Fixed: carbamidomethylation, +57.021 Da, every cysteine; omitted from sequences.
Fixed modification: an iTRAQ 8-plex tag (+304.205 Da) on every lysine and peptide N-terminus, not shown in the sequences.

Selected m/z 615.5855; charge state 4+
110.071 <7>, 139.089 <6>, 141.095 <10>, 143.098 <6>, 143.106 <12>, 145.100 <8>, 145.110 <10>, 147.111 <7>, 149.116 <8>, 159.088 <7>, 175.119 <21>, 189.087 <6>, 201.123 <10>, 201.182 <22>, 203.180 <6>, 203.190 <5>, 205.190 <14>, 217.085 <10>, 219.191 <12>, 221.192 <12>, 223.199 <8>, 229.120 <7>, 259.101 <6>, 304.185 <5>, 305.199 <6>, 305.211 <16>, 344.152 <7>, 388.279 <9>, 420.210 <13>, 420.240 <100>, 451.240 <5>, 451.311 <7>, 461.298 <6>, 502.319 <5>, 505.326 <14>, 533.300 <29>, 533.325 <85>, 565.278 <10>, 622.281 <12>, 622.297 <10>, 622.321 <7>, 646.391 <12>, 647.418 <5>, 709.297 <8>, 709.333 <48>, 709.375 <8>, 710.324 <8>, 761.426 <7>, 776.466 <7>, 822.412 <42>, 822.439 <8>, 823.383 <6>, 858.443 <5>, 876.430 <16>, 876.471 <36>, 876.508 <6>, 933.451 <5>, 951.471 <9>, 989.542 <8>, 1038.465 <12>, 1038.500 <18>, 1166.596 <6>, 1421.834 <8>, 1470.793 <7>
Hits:
1. DLIDDLKSELSGNFER | 99%
Theoretical neutral mass: 2458.3165 Da
Mass error: -1.5 ppm
Matched intensity: 54%
Protein match: Annexin (ANXA5, A0ABI7ZFW7)
Species: Felis catus
Precursor neutral mass: 2458.313 Da
Stretches of unproven order: I3-D4, N13-E15
Matched peaks:
110.071 <7> = ?, 139.089 <6> = ?, 141.095 <10> = ?, 143.098 <6> = ?, 143.106 <12> = ?, 145.100 <8> = ?, 145.110 <10> = ?, 147.111 <7> = ?, 149.116 <8> = ?, 159.088 <7> = ?, 175.119 <21> = y(1), 189.087 <6> = ?, 201.123 <10> = internal-LS, 201.182 <22> = ?, 203.180 <6> = ?, 203.190 <5> = ?, 205.190 <14> = ?, 217.085 <10> = ?, 219.191 <12> = ?, 221.192 <12> = ?, 223.199 <8> = ?, 229.120 <7> = internal-ID, 259.101 <6> = ?, 304.185 <5> = ?, 305.199 <6> = ?, 305.211 <16> = cleaved tag, 344.152 <7> = ?, 388.279 <9> = ?, 420.210 <13> = ?, 420.240 <100> = b(1), 451.240 <5> = ?, 451.311 <7> = ?, 461.298 <6> = ?, 502.319 <5> = ?, 505.326 <14> = a(2), 533.300 <29> = ?, 533.325 <85> = b(2), 565.278 <10> = y(4), 622.281 <12> = ?, 622.297 <10> = y(5), 622.321 <7> = ?, 646.391 <12> = ?, 647.418 <5> = ?, 709.297 <8> = ?, 709.333 <48> = y(6), 709.375 <8> = ?, 710.324 <8> = ?, 761.426 <7> = b(4), 776.466 <7> = ?, 822.412 <42> = y(7), 822.439 <8> = ?, 823.383 <6> = ?, 858.443 <5> = b(5)-H2O, 876.430 <16> = ?, 876.471 <36> = b(5), 876.508 <6> = ?, 933.451 <5> = y(8)-H2O, 951.471 <9> = y(8), 989.542 <8> = b(6), 1038.465 <12> = ?, 1038.500 <18> = y(9), 1166.596 <6> = ?, 1421.834 <8> = b(7), 1470.793 <7> = y(10)

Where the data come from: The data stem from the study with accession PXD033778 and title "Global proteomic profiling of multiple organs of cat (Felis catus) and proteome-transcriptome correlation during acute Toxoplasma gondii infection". Sample: Felis catus. Proteolysis was carried out with trypsin. MS/MS acquired on TripleTOF 5600.